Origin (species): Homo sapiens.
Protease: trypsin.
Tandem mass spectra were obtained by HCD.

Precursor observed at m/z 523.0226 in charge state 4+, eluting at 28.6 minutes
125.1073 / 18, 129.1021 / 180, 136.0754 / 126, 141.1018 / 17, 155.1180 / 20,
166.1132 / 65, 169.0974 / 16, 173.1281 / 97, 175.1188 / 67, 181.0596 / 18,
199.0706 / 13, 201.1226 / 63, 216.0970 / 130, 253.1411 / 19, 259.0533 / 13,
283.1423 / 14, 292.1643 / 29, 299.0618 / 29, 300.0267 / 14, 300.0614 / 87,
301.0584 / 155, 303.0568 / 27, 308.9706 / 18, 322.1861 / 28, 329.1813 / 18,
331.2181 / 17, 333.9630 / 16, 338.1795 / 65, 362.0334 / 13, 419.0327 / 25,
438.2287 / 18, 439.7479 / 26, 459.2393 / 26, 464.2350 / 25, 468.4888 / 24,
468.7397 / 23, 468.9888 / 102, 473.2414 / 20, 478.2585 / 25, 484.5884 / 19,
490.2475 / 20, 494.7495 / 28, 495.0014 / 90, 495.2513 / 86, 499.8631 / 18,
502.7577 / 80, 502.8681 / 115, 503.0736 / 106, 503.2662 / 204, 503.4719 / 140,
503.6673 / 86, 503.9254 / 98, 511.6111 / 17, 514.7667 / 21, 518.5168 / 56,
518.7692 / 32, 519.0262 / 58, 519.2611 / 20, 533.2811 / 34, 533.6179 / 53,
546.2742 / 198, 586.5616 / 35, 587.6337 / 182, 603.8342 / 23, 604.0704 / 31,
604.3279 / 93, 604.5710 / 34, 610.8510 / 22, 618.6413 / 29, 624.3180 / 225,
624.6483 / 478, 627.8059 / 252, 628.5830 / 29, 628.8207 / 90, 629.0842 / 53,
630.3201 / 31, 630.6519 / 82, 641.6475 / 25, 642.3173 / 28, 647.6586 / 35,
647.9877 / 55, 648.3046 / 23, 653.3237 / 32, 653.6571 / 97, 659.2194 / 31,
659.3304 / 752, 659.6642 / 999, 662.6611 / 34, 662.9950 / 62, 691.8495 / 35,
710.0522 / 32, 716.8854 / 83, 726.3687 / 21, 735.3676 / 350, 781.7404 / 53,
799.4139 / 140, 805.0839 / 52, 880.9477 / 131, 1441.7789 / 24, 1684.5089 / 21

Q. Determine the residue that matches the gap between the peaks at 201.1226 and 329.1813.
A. They sit 128.0587 apart, and that matches glutamine (Q) (residue mass 128.0586).

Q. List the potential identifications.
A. LSQYKSKYSSLEQSERR, firm, 99%

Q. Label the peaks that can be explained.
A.
136.0754	immonium Y
166.1132	y2²⁺
173.1281	a2
175.1188	y1
201.1226	b2
329.1813	b3
331.2181	y2
338.1795	y5²⁺
459.2393	y7²⁺
494.7495	y16⁴⁺
502.7577	y8²⁺
518.5168	precursor-H2O⁴⁺
518.7692	precursor-NH3⁴⁺
533.2811	y13³⁺
533.6179	y13³⁺ M+1
546.2742	y9²⁺
587.6337	y14³⁺
627.8059	y10²⁺
630.3201	y15³⁺
659.3304	y16³⁺
659.6642	y16³⁺ M+1
691.8495	y11²⁺
726.3687	y12-H2O²⁺
735.3676	y12²⁺
799.4139	y13²⁺
880.9477	y14²⁺